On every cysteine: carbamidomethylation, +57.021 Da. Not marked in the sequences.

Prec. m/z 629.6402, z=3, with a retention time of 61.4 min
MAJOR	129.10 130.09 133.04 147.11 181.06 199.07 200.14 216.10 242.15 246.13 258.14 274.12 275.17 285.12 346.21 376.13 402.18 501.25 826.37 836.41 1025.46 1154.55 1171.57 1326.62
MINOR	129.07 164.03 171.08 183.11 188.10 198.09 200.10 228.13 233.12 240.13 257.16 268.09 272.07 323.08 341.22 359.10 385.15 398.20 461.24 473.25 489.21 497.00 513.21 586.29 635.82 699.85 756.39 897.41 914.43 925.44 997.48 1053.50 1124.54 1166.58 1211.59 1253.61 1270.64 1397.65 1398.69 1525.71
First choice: SQCLQVPEREAQDAQK, probability 99%
Precursor mass error: +1.9 ppm | Intensity explained: 72% | Cleavages seen: 9 of 15 | Source protein: Programmed cell death protein 2-like (PDCD2L, Q9BRP1) | Precursor neutral mass: 1885.899 Da
Peak assignments: 147.11 -> y1+, 275.17 -> y2+, 346.21 -> y3+, 461.24 -> y4+, 1171.57 -> y10+, 586.29 -> y10++, 1270.64 -> y11+, 635.82 -> y11++, 1398.69 -> y12+, 699.85 -> y12++, 756.39 -> y13++, 836.41 -> y14++, 216.10 -> b2+, 376.13 -> b3+, 489.21 -> b4+, 129.10 -> y1-H2O+, 130.09 -> y1-NH3+, 257.16 -> y2-H2O+, 258.14 -> y2-NH3+, 1154.55 -> y10-NH3+, 1253.61 -> y11-NH3+, 198.09 -> b2-H2O+, 199.07 -> b2-NH3+, 359.10 -> b3-NH3+, 188.10 -> a2+, 200.10 -> internal AQ, 200.14 -> internal QV-CO, 228.13 -> internal QV, 242.15 -> internal LQ, 246.13 -> internal CL-CO, 274.12 -> internal CL, 341.22 -> internal LQV, 402.18 -> internal QCL, 501.25 -> internal CLQV, 133.04 -> imm(C(cam))

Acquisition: Organism of origin: Homo sapiens. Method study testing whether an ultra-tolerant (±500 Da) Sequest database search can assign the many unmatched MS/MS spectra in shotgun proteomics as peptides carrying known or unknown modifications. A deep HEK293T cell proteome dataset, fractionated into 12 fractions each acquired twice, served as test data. Recorded for this sample: strain: HEK293T; material: cells; method: Q Exactive, data-dependent MS/MS. Cleaved with trypsin. The data were collected using HCD fragmentation.